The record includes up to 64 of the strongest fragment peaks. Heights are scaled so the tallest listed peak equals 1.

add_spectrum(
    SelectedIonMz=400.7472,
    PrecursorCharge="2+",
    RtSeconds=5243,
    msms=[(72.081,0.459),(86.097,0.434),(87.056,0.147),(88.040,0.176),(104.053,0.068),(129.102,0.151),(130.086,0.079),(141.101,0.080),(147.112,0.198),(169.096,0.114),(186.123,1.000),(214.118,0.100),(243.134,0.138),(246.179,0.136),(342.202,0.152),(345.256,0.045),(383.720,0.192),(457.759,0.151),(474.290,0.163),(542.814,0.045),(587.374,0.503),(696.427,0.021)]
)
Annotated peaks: y1 (147.112); y2 (246.179); y4 (474.290); y5 (587.374); b2 (214.118); y1-18 (129.102); y1-17 (130.086); a1 (87.056); a2 (186.123); LE internal (243.134); VLE internal (342.202); V immonium (72.081); L/I immonium (86.097)
Assignment: NVLEVVK
Est. probability: 99%
Alternative assignments: none
Formula: C36H65N9O11
Theoretical neutral mass: 799.4804 Da
Precursor mass error: -0.6 ppm
Cleavages seen: 4 of 6
Precursor neutral mass: 799.480 Da
Residues whose order the peaks leave open: N1-V2, E4-V5

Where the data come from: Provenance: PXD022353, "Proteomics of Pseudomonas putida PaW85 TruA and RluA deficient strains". Biological source: Pseudomonas putida KT2440. Protease for the digest: trypsin. For these measurements the instrument was LTQ Orbitrap XL.